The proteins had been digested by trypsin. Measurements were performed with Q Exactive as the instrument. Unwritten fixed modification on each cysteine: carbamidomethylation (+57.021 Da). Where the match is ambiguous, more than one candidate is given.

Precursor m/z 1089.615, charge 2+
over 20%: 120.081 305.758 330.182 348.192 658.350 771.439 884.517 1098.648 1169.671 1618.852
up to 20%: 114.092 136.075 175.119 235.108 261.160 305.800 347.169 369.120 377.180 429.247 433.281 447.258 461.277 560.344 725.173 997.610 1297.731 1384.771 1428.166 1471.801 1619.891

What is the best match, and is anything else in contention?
{"LSFIVFSSQATIILPLTGDR": 0.99}

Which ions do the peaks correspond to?
175.12  y1
347.17  y3
658.35  y6
771.44  y7
884.52  y8
997.61  y9
1098.65  y10
1169.67  y11
1297.73  y12
1384.77  y13
1471.80  y14
1618.85  y15
348.19  b3
461.28  b4
560.34  b5
330.18  b3-18
433.28  a4
235.11  internal SF
261.16  internal FI
447.26  internal SFIV
120.08  imm. F

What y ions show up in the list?
y1, y3, y6, y7, y8, y9, y10, y11, y12, y13, y14 and y15.

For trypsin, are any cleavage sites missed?
The peptide contains none.

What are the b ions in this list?
b3, b4 and b5.

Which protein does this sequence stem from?
Anthrax toxin receptor 2 (ANTXR2, P58335), residues 80 to 99.